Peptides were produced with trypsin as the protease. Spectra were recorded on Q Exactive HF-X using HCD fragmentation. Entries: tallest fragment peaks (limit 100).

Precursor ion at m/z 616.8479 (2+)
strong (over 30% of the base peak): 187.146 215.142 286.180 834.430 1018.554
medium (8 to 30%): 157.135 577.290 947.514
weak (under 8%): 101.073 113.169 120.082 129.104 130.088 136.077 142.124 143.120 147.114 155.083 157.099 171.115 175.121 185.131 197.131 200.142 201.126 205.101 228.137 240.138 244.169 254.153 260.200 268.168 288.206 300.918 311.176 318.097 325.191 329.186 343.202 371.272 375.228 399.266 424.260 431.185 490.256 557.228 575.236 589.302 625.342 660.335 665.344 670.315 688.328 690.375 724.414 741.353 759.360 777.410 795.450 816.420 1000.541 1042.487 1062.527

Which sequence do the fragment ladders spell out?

The precursor is at m/z 616.8479, its charge is 2+, and its neutral mass is 1231.681 Da.

The y-ion series, read from the C-terminus, with a start of 19.018 (water plus a proton):
y1 147.114: +128.096 = K
y2 260.200: +113.086 = L/I
y3 375.228: +115.028 = D
y4 490.256: +115.028 = D
y5 577.290: +87.034 = S
y6 690.375: +113.085 = L/I
y7 777.410: +87.035 = S
y8 834.430: +57.020 = G
y9 947.514: +113.084 = L/I
y10 1018.554: +71.040 = A
Taking the last y ion from MH+ leaves 214.13 = a gap that may be L/I + T (this step gives no order)

The b ladder begins at 1.007 (a proton) and is read from the N-terminus:
b2 215.142: +214.135 = a gap that may be L/I + T (this step gives no order)
b3 286.180: +71.038 = A
b4 399.266: +113.086 = L/I

These singly charged ions give only part of the sequence: <gap 214.135>ALGSLSDDLK. L is written for L/I.

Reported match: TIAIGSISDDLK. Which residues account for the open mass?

214.135 Da is TI, whose residues add up to 214.132.
Its calculated mass is 1231.666 Da, and the precursor gives 1231.681.

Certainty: 99%
Identified fragments:
ion	m/z
y(1)-H2O	129.104
y(1)-NH3	130.088
internal-IG-CO	143.120
y(1)	147.114
internal-IA-CO	157.135
internal-IG	171.115
internal-IA	185.131
a(2)	187.146
b(2)-H2O	197.131
internal-SI	201.126
b(2)	215.142
y(2)	260.200
b(3)-H2O	268.168
b(3)	286.180
internal-SDD	318.097
internal-AIGS	329.186
a(4)	371.272
y(3)	375.228
b(4)	399.266
internal-ISDD	431.185
y(4)	490.256
y(5)	577.290
y(6)	690.375
y(7)	777.410
y(8)-H2O	816.420
y(8)	834.430
y(9)	947.514
y(10)-H2O	1000.541
y(10)	1018.554